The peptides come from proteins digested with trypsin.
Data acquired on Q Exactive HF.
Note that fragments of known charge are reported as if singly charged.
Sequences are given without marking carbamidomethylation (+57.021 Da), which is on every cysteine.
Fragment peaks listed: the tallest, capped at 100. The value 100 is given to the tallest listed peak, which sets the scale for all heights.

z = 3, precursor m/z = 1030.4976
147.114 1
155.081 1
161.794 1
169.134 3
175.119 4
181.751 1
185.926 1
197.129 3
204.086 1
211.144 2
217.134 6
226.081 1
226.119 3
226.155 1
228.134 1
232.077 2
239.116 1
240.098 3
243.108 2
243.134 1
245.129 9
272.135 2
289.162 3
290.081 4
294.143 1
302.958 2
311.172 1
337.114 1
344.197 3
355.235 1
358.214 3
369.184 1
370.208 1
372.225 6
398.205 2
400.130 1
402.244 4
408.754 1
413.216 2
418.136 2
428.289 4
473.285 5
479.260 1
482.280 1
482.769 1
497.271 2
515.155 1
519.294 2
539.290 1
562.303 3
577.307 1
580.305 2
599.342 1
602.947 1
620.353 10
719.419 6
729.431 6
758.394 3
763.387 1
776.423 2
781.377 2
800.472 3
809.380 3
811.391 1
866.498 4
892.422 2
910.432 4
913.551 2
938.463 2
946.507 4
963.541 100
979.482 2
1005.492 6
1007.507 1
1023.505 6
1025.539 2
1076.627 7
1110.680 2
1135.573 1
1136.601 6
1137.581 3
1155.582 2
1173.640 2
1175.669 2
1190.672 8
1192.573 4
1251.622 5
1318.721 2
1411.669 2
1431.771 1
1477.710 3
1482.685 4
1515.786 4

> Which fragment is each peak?
175.12 y_1; 289.16 y_2; 402.24 y_3; 473.29 y_4; 620.35 y_5; 719.42 y_6; 866.50 y_7; 963.54 y_8; 482.28 y_8^2; 1076.63 y_9; 1190.67 y_10; 1318.72 y_11; 228.13 b_3; 809.38 b_8; 910.43 b_9; 1023.51 b_10; 1136.60 b_11; 1251.62 b_12; 1411.67 b_13; 1482.69 b_14; 272.14 y_2-17; 946.51 y_8-17; 1173.64 y_10-17; 892.42 b_9-18; 1005.49 b_10-18; 211.14 internal IP; 217.13 internal PF-28; 232.08 internal CA; 239.12 internal HT; 243.11 internal QN; 245.13 internal PF; 290.08 internal CE; 344.20 internal PFV; 358.21 internal IPF; 562.30 internal PFVFA

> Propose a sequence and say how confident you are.
1) GGLDDTLHTIIDCACEQNIPFVFALNR: 99%

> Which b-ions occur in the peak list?
b3, b8, b9, b10, b11, b12, b13 and b14.

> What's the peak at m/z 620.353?
The signal at m/z 620.353 is annotated y_5: the last 5 residues (FALNR), charge 1+.

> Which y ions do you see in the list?
y1, y2, y3, y4, y5, y6, y7, y8, y9, y10 and y11.

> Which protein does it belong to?
Selenocysteine insertion sequence-binding protein 2 (Secisbp2, A0A061ICJ0), residues 708 to 734 (not unique: other genes encoding it, 1).